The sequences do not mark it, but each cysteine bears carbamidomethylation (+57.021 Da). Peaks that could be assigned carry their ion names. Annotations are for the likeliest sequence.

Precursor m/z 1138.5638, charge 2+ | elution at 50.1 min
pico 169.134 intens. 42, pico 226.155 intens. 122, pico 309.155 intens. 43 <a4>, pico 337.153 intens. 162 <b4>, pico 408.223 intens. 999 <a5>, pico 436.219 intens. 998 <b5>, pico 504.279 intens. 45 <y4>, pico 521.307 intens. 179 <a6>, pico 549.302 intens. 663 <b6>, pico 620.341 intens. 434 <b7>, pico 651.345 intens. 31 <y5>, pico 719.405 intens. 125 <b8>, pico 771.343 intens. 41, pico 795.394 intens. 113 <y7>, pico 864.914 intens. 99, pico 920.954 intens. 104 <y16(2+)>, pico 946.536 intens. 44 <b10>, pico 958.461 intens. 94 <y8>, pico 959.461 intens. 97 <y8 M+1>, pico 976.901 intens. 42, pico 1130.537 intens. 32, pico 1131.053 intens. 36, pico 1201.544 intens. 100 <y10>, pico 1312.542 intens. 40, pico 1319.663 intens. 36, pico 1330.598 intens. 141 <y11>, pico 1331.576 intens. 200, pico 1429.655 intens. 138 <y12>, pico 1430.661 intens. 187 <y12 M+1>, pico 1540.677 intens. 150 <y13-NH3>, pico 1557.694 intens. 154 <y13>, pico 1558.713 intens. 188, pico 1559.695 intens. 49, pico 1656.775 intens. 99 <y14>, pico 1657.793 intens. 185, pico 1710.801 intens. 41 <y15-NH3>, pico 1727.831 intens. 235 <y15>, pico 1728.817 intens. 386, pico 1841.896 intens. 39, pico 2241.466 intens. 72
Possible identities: {"(-17.03)-QAGPVIAVQVENEYGSFNKDK": "almost certain"}
Modified residues: cyclisation to pyroglutamate on the N-terminus
Formula: C101H154N26O34
Calculated mass: 2275.1121 Da
Error: +0.4 ppm
Measured neutral mass: 2275.113 Da
Residues whose order the peaks leave open: Q1-P4, N12-E13, G15-S16, N18-K21

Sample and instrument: Origin (species): Homo sapiens. Digestion protease: trypsin. Precursors were fragmented using HCD.